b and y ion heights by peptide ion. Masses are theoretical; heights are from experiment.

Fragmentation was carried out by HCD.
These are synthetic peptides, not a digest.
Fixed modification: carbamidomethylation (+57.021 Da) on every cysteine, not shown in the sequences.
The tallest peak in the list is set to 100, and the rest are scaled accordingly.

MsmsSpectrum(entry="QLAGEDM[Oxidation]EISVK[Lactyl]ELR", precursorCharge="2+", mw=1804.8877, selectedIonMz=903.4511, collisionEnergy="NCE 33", ions=[(175.1190,100,"y1"),(242.1499,51,"b2"),(288.2030,22,"y2"),(313.1870,30,"b3"),(417.2456,23,"y3"),(617.3617,32,"y4"),(803.4622,87,"y6"),(916.5462,50,"y7"),(1045.5887,28,"y8"),(1307.6511,26,"y10")])

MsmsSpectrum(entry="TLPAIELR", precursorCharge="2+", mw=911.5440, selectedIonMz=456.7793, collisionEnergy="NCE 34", ions=[(175.1190,100,"y1"),(215.1390,7,"b2"),(288.2030,5,"y2"),(417.2456,6,"y3"),(530.3297,17,"y4"),(601.3668,99,"y5")])

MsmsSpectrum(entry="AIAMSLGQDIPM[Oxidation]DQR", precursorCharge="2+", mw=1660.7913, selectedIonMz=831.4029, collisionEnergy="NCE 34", ions=[(175.1190,100,"y1"),(185.1284,47,"b2"),(256.1656,62,"b3"),(303.1775,72,"y2"),(387.2061,5,"b4"),(418.2045,6,"y3"),(474.2381,14,"b5"),(662.2927,89,"y5"),(775.3767,21,"y6"),(890.4036,26,"y7"),(1018.4622,10,"y8"),(1075.4836,53,"y9"),(1188.5677,26,"y10"),(1275.5997,24,"y11"),(1406.6403,4,"y12"),(1487.6869,25,"b14")])

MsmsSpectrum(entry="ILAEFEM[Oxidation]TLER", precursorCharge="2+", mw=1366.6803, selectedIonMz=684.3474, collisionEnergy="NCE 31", ions=[(175.1190,32,"y1"),(227.1754,100,"b2"),(298.2125,23,"b3"),(304.1616,11,"y2"),(333.1680,1,"y5^2"),(417.2456,4,"y3"),(427.2551,10,"b4"),(471.2235,18,"y7^2"),(518.2933,11,"y4"),(535.7448,1,"y8^2"),(574.3235,2,"b5"),(665.3287,13,"y5"),(794.3713,27,"y6"),(850.4015,1,"b7"),(941.4397,39,"y7"),(951.4492,1,"b8"),(1070.4823,31,"y8"),(1141.5194,74,"y9"),(1254.6035,13,"y10")])

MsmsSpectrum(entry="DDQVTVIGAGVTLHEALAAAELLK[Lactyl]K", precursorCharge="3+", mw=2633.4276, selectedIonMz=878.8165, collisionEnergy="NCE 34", ions=[(147.1128,12,"y1"),(231.0612,37,"b2"),(347.2289,63,"y2"),(359.1198,100,"b3"),(458.1881,26,"b4"),(460.3130,22,"y3"),(559.2358,15,"b5"),(573.3970,13,"y4"),(658.3043,5,"b6"),(683.3904,8,"y12^2"),(702.4396,7,"y5"),(739.9325,2,"y13^2"),(773.4767,12,"y6"),(790.4564,5,"y14^2"),(839.9905,5,"y15^2"),(844.5139,17,"y7"),(868.5013,5,"y16^2"),(904.0198,9,"y17^2"),(915.5510,17,"y8"),(932.5306,43,"y18^2"),(989.0726,36,"y19^2"),(1028.6350,13,"y9"),(1038.6068,12,"y20^2"),(1089.1306,28,"y21^2"),(1099.6721,19,"y10"),(1138.6648,6,"y22^2"),(1228.7147,27,"y11"),(1365.7737,36,"y12"),(1478.8577,7,"y13"),(1579.9054,12,"y14"),(1678.9738,2,"y15"),(1735.9952,2,"y16"),(1864.0538,3,"y18")])

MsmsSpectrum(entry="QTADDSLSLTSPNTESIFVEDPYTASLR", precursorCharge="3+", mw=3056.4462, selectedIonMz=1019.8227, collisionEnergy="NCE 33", ions=[(175.1190,14,"y1"),(230.1135,5,"b2"),(288.2030,3,"y2"),(375.2350,4,"y3"),(446.2722,5,"y4"),(531.2045,4,"b5"),(547.3198,5,"y5"),(731.3206,2,"b7"),(807.4359,100,"y7"),(818.3527,3,"b8"),(922.4629,24,"y8"),(1032.4844,4,"b10"),(1051.5055,30,"y9"),(1119.5165,3,"b11"),(1150.5739,21,"y10"),(1297.6423,40,"y11"),(1410.7263,3,"y12"),(1497.7584,4,"y13")])

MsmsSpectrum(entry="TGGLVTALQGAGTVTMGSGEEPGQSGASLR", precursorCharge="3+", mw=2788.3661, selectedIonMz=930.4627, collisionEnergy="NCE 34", ions=[(159.0764,3,"b2"),(175.1190,14,"y1"),(216.0979,13,"b3"),(288.2030,4,"y2"),(329.1819,17,"b4"),(375.2350,9,"y3"),(428.2504,10,"b5"),(436.7329,16,"y9^2"),(446.2722,2,"y4"),(503.2936,12,"y5"),(529.2980,2,"b6"),(590.3256,17,"y6"),(600.3351,6,"b7"),(713.4192,6,"b8"),(718.3842,4,"y7"),(775.4057,13,"y8"),(841.4778,5,"b9"),(872.4584,100,"y9"),(898.4993,2,"b10"),(969.5364,4,"b11"),(1001.5010,17,"y10"),(1026.5579,2,"b12"),(1127.6055,1,"b13"),(1130.5437,7,"y11"),(1187.5651,15,"y12"),(1274.5972,12,"y13"),(1331.6187,23,"y14"),(1462.6591,7,"y15"),(1563.7068,8,"y16"),(1662.7751,1,"y17")])

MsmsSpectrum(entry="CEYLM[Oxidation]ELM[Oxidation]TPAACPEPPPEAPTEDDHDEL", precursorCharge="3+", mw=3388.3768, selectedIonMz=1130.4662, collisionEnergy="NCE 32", ions=[(132.1019,1,"y1"),(261.1445,1,"y2"),(376.1714,1,"y3"),(513.2303,2,"y4"),(535.7173,2,"y9^2"),(628.2573,1,"y5"),(684.2835,4,"y12^2"),(732.8099,18,"y13^2"),(743.2842,4,"y6"),(781.3363,100,"y14^2"),(894.3840,4,"y16^2"),(1070.4272,13,"y9"),(1141.4644,6,"y10"),(1144.4866,1,"y21^2"),(1270.5070,2,"y11"),(1367.5597,15,"y12"),(1464.6125,5,"y13"),(1561.6653,17,"y14"),(1699.6835,1,"b14"),(1787.7606,2,"y16"),(1925.7788,1,"b16")])

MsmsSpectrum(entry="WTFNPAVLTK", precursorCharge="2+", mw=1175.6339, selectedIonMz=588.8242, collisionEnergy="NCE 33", ions=[(147.1128,48,"y1"),(248.1605,23,"y2"),(288.1343,28,"b2"),(314.7050,5,"y6^2"),(361.2445,39,"y3"),(371.7265,4,"y7^2"),(460.3130,18,"y4"),(531.3501,10,"y5"),(628.4028,100,"y6"),(742.4457,39,"y7"),(889.5142,67,"y8"),(990.5618,38,"y9")])

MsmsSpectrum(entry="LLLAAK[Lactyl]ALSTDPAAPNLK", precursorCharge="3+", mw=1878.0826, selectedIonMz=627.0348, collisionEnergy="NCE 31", ions=[(147.1128,16,"y1"),(227.1754,54,"b2"),(236.1499,2,"y4^2"),(260.1969,7,"y2"),(307.1870,2,"y6^2"),(341.7285,13,"b6^2"),(355.7134,91,"y7^2"),(374.2398,3,"y3"),(377.2471,4,"b7^2"),(411.2966,6,"b4"),(413.2269,11,"y8^2"),(471.2926,45,"y4"),(482.3337,11,"b5"),(507.2667,1,"y10^2"),(527.8290,1,"b10^2"),(542.3297,29,"y5"),(613.3668,29,"y6"),(682.4498,25,"b6"),(699.3854,1,"y13^2"),(710.4196,100,"y7"),(753.4869,21,"b7"),(825.4465,15,"y8"),(866.5710,11,"b8"),(926.4942,8,"y9"),(953.6030,2,"b9"),(1013.5262,13,"y10"),(1054.6506,1,"b10"),(1126.6102,2,"y11"),(1197.6473,2,"y12")])

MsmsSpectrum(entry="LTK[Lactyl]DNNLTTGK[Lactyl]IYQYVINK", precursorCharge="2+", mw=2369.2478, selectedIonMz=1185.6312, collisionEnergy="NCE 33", ions=[(147.1128,27,"y1"),(261.1557,100,"y2"),(374.2398,65,"y3"),(473.3082,58,"y4"),(530.2820,31,"b4"),(636.3715,38,"y5"),(758.3679,27,"b6"),(927.4935,39,"y7"),(1040.5775,52,"y8"),(1297.7151,44,"y10"),(1499.8104,31,"y12")])